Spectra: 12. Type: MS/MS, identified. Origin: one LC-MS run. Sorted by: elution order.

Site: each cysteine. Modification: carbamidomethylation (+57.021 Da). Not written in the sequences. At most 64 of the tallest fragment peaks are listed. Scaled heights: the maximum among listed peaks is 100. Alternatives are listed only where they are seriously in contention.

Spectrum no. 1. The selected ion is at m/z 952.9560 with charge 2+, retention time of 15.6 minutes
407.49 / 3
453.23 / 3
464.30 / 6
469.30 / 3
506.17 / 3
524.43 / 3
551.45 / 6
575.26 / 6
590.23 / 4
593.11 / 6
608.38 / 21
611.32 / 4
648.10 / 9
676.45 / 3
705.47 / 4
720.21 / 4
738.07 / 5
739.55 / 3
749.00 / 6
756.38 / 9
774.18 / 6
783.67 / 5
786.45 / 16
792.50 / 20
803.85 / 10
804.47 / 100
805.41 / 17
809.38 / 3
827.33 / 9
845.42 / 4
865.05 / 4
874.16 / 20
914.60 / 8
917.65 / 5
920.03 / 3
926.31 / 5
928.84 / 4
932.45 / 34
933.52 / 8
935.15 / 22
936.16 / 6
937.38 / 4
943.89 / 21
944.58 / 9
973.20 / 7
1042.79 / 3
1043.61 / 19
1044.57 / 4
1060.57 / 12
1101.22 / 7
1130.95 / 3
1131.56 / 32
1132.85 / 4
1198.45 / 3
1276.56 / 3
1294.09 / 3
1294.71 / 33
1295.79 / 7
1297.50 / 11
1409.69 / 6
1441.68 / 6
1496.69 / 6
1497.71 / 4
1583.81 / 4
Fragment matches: 464.30 y4, 608.38 y6, 804.47 y8, 932.45 y9, 1060.57 y10, 1131.56 y11, 1294.71 y12, 648.10 y12++, 1409.69 y13, 705.47 y13++, 1496.69 y14, 749.00 y14++, 1583.81 y15, 792.50 y15++, 874.16 y16++, 917.65 y17++, 611.32 b6, 774.18 b7, 845.42 b8, 973.20 b9, 1198.45 b11, 1297.50 b12, 1441.68 b14, 590.23 y6-H2O, 786.45 y8-H2O, 914.60 y9-H2O, 1043.61 y10-NH3, 1276.56 y12-H2O, 593.11 b6-H2O, 756.38 b7-H2O, 827.33 b8-H2O, 943.89 precursor-H2O++, 805.41 y8 isotope, 933.52 y9 isotope, 1044.57 y10-NH3 isotope, 1295.79 y12 isotope, 1497.71 y14 isotope
Matches:
1. ASYSSDYAQKPVGSGPYK, very strong, 99%
Precursor mass error: +1.2 ppm
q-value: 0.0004
Neutral mass: 1903.897 Da
Stretches of unproven order: G13-S14, G15-K18

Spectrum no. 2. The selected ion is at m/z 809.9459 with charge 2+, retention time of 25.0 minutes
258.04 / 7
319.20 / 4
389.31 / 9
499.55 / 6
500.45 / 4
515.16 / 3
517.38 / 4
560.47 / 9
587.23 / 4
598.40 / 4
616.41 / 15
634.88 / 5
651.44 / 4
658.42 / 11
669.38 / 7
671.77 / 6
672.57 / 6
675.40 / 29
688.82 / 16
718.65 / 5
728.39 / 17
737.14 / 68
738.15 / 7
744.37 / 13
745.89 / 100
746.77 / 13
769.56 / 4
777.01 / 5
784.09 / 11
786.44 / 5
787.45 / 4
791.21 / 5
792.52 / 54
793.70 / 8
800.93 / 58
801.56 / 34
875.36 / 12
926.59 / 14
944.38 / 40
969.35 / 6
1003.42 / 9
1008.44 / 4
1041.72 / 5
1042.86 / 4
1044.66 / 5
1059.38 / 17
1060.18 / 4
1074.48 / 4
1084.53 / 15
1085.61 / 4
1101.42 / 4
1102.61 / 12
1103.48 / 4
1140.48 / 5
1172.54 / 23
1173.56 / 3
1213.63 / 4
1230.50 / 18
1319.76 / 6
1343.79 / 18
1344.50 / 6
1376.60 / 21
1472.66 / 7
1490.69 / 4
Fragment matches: 389.31 y3, 517.38 y4, 616.41 y5, 744.37 y6, 944.38 y8, 1059.38 y9, 1172.54 y10, 1319.76 y11, 1376.60 y12, 688.82 y12++, 1490.69 y13, 745.89 y13++, 560.47 b5, 675.40 b6, 875.36 b8, 1003.42 b9, 1102.61 b10, 1230.50 b11, 1343.79 b12, 258.04 y2-H2O, 598.40 y5-H2O, 926.59 y8-H2O, 658.42 b6-NH3, 786.44 b7-H2O, 1084.53 b10-H2O, 1213.63 b11-NH3, 1074.48 a10, 737.14 b13++ or y13-H2O++, 800.93 precursor-H2O++, 1103.48 b10 isotope, 1173.56 y10 isotope
Matches:
1. KNGFLDEAKVQLEK, very strong, 99%
Precursor mass error: +2.9 ppm
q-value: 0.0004
Species: Acetobacterium wieringae
Neutral mass: 1617.877 Da
Stretches of unproven order: E7-A8, E13-K14

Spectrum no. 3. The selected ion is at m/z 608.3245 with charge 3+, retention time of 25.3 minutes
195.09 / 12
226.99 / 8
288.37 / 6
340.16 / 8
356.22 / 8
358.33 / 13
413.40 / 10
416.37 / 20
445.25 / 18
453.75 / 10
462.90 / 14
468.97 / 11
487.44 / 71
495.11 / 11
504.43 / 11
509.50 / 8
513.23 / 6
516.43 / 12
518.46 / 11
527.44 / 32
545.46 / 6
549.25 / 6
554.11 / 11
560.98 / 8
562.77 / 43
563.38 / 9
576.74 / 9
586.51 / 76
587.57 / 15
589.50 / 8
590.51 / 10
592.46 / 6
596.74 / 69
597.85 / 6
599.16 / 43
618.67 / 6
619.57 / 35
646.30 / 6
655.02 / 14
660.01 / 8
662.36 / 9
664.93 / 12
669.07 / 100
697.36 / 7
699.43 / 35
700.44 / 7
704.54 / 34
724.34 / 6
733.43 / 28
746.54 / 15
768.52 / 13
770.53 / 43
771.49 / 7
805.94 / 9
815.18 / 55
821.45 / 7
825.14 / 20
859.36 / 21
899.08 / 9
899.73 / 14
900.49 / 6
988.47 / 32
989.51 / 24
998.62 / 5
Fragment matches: 288.37 y2, 416.37 y3, 487.44 y4, 586.51 y5, 699.43 y6, 770.53 y7, 899.73 y8, 998.62 y9, 664.93 y12++, 733.43 y13++, 815.18 y14++, 195.09 b2, 358.33 b3, 495.11 b4, 697.36 b6, 462.90 b8++, 527.44 b9++, 562.77 b10++, 619.57 b11++, 669.07 b12++, 704.54 b13++, 768.52 b14++, 825.14 b15++, 340.16 b3-H2O, 518.46 b9-H2O++, 660.01 b12-H2O++, 413.40 b7++ or b11+++, 587.57 y5 isotope, 700.44 y6 isotope, 771.49 y7 isotope
Matches:
1. GHYHSDKVEALVAQLR, very strong, 99%
Precursor mass error: +1.7 ppm
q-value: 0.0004
Neutral mass: 1821.952 Da
Stretches of unproven order: G1-H2, S5-D6

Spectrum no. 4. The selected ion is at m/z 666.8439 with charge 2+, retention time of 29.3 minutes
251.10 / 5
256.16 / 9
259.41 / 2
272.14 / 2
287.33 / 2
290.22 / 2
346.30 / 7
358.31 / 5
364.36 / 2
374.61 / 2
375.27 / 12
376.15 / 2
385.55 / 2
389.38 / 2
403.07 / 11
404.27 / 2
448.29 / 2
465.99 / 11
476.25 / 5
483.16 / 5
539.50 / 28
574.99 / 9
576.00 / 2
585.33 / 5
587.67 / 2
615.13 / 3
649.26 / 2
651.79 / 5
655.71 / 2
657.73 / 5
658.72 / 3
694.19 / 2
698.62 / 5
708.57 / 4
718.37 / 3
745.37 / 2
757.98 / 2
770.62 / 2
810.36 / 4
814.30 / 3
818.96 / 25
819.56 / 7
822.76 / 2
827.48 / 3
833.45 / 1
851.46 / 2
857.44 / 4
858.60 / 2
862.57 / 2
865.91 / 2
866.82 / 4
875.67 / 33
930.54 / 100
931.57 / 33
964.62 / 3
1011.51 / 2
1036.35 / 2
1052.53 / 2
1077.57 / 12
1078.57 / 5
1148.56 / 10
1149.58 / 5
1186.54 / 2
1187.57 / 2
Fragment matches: 476.25 y5, 718.37 y7, 930.54 y9, 465.99 y9++, 1077.57 y10, 539.50 y10++, 1148.56 y11, 574.99 y11++, 256.16 b3, 403.07 b4, 857.44 b8, 1186.54 b12, 375.27 a4, 404.27 b4 isotope, 858.60 b8 isotope, 931.57 y9 isotope, 1078.57 y10 isotope, 1149.58 y11 isotope
Matches:
1. ALAFPDELSGGQK, very strong, 99%
Precursor mass error: +0.8 ppm
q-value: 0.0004
Neutral mass: 1331.673 Da
Stretches of unproven order: A1-L2, P5-D6, E7-L8, S9-Q12

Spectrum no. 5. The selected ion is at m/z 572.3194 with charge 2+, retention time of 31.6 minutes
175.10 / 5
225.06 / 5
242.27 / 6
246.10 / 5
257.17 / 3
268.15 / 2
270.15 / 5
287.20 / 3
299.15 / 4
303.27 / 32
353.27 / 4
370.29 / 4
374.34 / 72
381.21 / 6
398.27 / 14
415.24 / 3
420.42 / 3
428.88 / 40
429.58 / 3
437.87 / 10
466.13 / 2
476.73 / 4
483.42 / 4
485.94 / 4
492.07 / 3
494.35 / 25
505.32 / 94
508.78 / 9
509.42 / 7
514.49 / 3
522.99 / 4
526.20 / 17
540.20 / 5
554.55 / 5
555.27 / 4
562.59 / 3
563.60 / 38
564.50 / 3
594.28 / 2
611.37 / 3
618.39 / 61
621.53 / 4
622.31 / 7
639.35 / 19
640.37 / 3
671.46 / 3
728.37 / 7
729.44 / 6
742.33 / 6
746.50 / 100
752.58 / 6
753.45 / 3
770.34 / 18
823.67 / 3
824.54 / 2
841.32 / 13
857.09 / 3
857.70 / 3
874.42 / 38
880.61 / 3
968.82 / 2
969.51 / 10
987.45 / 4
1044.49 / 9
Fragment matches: 175.10 y1, 246.10 y2, 303.27 y3, 374.34 y4, 505.32 y5, 618.39 y6, 746.50 y7, 874.42 y8, 437.87 y8++, 987.45 y9, 494.35 y9++, 1044.49 y10, 270.15 b3, 398.27 b4, 526.20 b5, 639.35 b6, 770.34 b7, 841.32 b8, 969.51 b10, 381.21 b4-NH3, 622.31 b6-NH3, 242.27 a3, 370.29 a4, 563.60 precursor-H2O++, 640.37 b6 isotope
Matches:
1. VGLQQLMAGAR, very strong, 99%
Precursor mass error: +1.1 ppm
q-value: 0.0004
Neutral mass: 1142.624 Da
Stretches of unproven order: none

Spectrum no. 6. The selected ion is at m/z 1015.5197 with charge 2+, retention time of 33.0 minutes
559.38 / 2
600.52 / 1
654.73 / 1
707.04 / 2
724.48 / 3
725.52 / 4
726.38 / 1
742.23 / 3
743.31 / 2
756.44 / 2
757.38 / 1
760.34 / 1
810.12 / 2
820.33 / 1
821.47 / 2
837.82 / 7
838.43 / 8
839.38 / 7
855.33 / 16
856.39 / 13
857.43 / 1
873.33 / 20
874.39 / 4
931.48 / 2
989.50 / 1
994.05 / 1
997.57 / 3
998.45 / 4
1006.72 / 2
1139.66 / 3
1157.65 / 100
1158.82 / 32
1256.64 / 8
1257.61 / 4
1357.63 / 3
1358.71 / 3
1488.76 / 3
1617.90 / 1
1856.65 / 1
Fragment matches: 559.38 y5, 931.48 y9, 1157.65 y11, 1256.64 y12, 1357.63 y13, 1488.76 y14, 873.33 b8, 855.33 b8-H2O, 1158.82 y11 isotope
Matches:
1. INGQEMTVPEGTTILEAAR, very strong, 99%
Precursor mass error: +4.8 ppm
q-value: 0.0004
Neutral mass: 2029.025 Da
Stretches of unproven order: I1-E5, P9-E10, G11-I14, L15-R19

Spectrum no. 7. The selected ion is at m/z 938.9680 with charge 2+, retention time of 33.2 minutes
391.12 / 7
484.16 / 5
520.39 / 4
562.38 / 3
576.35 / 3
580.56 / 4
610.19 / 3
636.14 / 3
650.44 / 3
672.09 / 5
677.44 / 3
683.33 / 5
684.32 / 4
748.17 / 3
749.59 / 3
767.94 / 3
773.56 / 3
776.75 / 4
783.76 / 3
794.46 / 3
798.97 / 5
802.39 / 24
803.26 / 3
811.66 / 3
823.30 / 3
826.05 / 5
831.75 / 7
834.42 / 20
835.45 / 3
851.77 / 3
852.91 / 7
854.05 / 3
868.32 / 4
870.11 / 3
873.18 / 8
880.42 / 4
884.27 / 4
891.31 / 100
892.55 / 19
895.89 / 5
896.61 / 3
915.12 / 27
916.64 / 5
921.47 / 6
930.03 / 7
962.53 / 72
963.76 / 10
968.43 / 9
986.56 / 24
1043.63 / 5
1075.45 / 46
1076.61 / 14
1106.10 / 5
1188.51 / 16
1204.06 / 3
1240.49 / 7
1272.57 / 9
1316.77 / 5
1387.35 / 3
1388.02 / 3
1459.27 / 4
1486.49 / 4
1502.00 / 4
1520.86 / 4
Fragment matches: 391.12 y3, 834.42 y7, 891.31 y8, 962.53 y9, 1075.45 y10, 1188.51 y11, 1316.77 y12, 802.39 b8, 986.56 b10, 1043.63 b11, 968.43 b10-H2O, 1272.57 a13, 873.18 y8-H2O or y17-H2O++, 930.03 precursor-H2O++, 803.26 b8 isotope, 835.45 y7 isotope, 1076.61 y10 isotope
Matches:
1. IGGGEFQIIAGPCSVESR, very strong, 99%
Precursor mass error: +3.5 ppm
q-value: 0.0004
Species: Anaerotignum neopropionicum
Neutral mass: 1875.921 Da
Stretches of unproven order: I1-F6, P12-V15, E16-R18

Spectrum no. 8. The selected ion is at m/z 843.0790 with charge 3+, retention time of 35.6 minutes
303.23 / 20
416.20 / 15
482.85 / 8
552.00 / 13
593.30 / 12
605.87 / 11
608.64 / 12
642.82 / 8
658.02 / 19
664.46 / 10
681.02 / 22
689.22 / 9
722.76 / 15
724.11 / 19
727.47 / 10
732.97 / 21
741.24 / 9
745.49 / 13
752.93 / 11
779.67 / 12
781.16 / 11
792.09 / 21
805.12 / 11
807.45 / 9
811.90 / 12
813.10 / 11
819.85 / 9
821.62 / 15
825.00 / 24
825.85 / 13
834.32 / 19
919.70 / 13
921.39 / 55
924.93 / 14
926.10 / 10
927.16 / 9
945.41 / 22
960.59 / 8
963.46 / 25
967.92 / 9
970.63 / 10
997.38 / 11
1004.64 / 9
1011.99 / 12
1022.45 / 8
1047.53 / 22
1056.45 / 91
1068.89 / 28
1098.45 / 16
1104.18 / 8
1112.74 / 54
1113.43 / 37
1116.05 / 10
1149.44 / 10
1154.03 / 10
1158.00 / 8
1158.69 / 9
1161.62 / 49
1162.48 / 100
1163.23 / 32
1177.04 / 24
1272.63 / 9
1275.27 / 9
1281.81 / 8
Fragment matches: 303.23 y3, 416.20 y4, 945.41 y10, 805.12 y15++, 1158.00 y22++, 745.49 b7, 1161.62 b11, 792.09 b14++, 921.39 b17++, 1056.45 b20++, 1112.74 b21++, 1162.48 b22++, 1272.63 b12-H2O, 1047.53 b20-H2O++, 1104.18 b21-H2O++, 727.47 b13++ or b7-H2O
Matches:
1. VLAGEQFSSLEEYEGDSGNVIVGK, strong, 90%
Precursor mass error: +1.0 ppm
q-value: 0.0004
Neutral mass: 2526.215 Da
Stretches of unproven order: V1-L2, A3-F7, L10-E11, E12-E14, G15-S17, G18-V20, G23-K24

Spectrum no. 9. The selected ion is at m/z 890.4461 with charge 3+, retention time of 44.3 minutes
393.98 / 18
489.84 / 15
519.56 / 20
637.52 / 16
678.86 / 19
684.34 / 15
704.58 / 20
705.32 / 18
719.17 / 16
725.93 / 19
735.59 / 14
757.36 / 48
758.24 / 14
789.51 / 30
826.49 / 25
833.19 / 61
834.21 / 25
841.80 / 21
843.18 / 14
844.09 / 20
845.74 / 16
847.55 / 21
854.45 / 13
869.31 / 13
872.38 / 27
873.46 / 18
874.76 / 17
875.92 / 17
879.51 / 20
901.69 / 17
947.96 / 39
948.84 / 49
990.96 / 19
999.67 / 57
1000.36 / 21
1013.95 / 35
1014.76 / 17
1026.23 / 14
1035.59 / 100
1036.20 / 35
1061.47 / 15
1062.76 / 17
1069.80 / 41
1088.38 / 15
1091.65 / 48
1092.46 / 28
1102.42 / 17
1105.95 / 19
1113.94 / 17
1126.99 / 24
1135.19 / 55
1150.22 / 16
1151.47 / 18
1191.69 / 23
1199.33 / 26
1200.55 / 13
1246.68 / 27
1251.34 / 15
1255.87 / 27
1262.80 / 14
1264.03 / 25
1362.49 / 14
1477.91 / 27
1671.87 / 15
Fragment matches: 704.58 y6, 1035.59 y9, 1477.91 y13, 999.67 y17++, 1091.65 y19++, 1135.19 y20++, 757.36 y20+++, 1246.68 y11-NH3, 1026.23 y18-H2O++, 833.19 y22+++ or y7
Matches:
1. ATVESLAYQTKDVLDAMEKDSNIK, strong, 90%
Precursor mass error: -3.8 ppm
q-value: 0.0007
Neutral mass: 2668.316 Da
Stretches of unproven order: A1-E4, L6-A7, Y8-K11, D12-D15, A16-E18, K19-K24

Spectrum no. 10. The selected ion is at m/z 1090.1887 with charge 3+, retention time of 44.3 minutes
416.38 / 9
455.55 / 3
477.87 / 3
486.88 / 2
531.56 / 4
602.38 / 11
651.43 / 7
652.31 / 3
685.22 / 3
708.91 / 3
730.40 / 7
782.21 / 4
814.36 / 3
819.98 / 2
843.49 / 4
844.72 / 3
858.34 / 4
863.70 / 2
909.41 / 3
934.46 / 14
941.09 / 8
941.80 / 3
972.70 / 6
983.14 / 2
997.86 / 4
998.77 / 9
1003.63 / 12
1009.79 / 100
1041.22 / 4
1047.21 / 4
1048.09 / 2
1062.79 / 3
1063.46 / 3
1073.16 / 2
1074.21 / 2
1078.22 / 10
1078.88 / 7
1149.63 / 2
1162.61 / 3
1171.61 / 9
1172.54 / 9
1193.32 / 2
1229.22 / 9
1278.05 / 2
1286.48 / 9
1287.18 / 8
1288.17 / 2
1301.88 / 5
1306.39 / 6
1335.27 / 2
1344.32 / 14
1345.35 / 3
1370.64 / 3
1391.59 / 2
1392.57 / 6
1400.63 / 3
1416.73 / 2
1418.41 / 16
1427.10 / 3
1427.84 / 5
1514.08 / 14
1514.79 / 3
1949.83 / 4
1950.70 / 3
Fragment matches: 416.38 y4, 531.56 y5, 602.38 y6, 730.40 y7, 843.49 y8, 972.70 y9, 486.88 y9++, 1301.88 y12, 651.43 y12++, 1416.73 y13, 941.09 y17++, 998.77 y18++, 1062.79 y19++, 1171.61 y21++, 1229.22 y22++, 819.98 y22+++, 1286.48 y23++, 858.34 y23+++, 1344.32 y24++, 1400.63 y25++, 934.46 y25+++, 1514.08 y27++, 1009.79 y27+++, 1335.27 y24-H2O++, 1003.63 y27-H2O+++, 909.41 b8-H2O, 1370.64 b12-H2O, 1418.41 b25-H2O++
Matches:
1. ELPELDDDFAKDTSEFDTLDELKADVAAR, very strong, 99%
Precursor mass error: +4.2 ppm
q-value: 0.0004
Species: Acetobacterium wieringae
Neutral mass: 3267.544 Da
Stretches of unproven order: E1-L2, P3-E4, F9-A10, T13-F16, T18-D20, V26-R29

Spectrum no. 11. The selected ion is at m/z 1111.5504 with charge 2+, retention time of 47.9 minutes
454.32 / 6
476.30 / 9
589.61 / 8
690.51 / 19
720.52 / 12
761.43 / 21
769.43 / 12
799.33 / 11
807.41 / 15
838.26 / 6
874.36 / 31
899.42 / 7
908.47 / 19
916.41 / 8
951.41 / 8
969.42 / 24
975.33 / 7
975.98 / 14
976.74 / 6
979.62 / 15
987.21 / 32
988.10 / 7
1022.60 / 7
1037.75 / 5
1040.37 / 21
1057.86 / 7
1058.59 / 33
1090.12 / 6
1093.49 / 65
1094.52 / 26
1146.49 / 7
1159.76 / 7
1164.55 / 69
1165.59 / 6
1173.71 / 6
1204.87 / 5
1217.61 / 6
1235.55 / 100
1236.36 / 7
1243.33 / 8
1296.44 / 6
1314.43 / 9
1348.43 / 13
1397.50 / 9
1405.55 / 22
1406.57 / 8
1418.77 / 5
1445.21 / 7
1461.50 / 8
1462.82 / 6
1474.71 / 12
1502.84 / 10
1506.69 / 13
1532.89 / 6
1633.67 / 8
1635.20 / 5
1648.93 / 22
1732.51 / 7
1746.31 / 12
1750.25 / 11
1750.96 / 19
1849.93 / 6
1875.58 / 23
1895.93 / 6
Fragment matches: 476.30 y4, 589.61 y5, 720.52 y6, 807.41 y7, 908.47 y8, 979.62 y9, 1093.49 y10, 1164.55 y11, 1235.55 y12, 1348.43 y13, 1405.55 y14, 1506.69 y15, 1750.96 y17, 1849.93 y18, 975.98 y19++, 874.36 b9, 987.21 b10, 1058.59 b11, 1243.33 b13, 1314.43 b14, 1502.84 b16, 1633.67 b17, 1875.58 b19, 1146.49 y11-H2O, 1217.61 y12-H2O, 916.41 y18-H2O++, 454.32 b5-H2O, 799.33 b8-H2O, 969.42 b10-H2O, 1040.37 b11-H2O, 1296.44 b14-H2O, 1397.50 b15-H2O, 1474.71 a16, 988.10 b10 isotope, 1094.52 y10 isotope, 1165.59 y11 isotope, 1236.36 y12 isotope, 1406.57 y14 isotope
Matches:
1. DGVTVDETGIAANATSMLESLK, very strong, 99%
Precursor mass error: +3.5 ppm
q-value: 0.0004
Neutral mass: 2221.086 Da
Stretches of unproven order: D1-V3, D6-E7, S20-K22

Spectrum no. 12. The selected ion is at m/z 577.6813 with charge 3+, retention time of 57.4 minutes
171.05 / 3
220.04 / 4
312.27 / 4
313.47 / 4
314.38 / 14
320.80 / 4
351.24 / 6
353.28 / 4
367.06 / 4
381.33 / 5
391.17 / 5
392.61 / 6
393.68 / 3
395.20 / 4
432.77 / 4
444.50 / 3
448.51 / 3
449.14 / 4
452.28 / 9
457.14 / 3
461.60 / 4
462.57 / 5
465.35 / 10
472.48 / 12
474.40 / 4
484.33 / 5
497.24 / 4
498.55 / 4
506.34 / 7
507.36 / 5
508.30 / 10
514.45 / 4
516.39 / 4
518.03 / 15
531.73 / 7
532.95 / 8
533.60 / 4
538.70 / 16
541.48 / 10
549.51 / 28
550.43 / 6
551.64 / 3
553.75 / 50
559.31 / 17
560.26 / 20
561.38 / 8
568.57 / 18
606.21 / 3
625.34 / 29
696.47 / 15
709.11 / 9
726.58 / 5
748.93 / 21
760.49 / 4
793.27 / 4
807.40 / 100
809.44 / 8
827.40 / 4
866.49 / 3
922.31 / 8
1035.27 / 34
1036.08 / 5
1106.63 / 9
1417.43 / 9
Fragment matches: 314.38 y3, 625.34 y6, 696.47 y7, 809.44 y8, 866.49 y9, 922.31 b9, 1035.27 b10, 518.03 b10++, 1106.63 b11, 553.75 b11++, 709.11 b14++, 807.40 b16++, 748.93 b15-H2O++, 312.27 a3, 1036.08 b10 isotope
Matches:
1. IPEILDLAGIAPITPVV, strong, 90%
Precursor mass error: -0.5 ppm
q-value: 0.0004
Species: Acetobacterium wieringae
Neutral mass: 1730.022 Da
Stretches of unproven order: I1-A8, P12-T14, P15-V16

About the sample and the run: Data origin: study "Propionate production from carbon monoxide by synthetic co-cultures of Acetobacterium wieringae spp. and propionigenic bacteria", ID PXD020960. Species in the dataset: Acetobacterium wieringae and Anaerotignum neopropionicum DSM 3847. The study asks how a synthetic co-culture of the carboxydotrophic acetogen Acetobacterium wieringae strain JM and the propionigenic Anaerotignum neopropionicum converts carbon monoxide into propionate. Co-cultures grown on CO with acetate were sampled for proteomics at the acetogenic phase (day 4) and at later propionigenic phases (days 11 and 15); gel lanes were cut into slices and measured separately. Experimental condition: strain: Acetobacterium wieringae strain JM + Anaerotignum neopropionicum DSM 3847; material: cell pellet; treatment: carbon monoxide with 20 mM acetate; medium: basal medium with 1 mM formate, 0.1 g/L yeast extract, 20 mM acetate, CO/N2/CO2 (50:30:20) headspace; time: day 4; extract: SDS lysate, in-gel trypsin digest; fraction: gel slice 2. Proteolysis was carried out with trypsin. Fragmentation was carried out by CID, with LTQ Orbitrap as the instrument. Fragment m/z values are accurate only to about 0.5.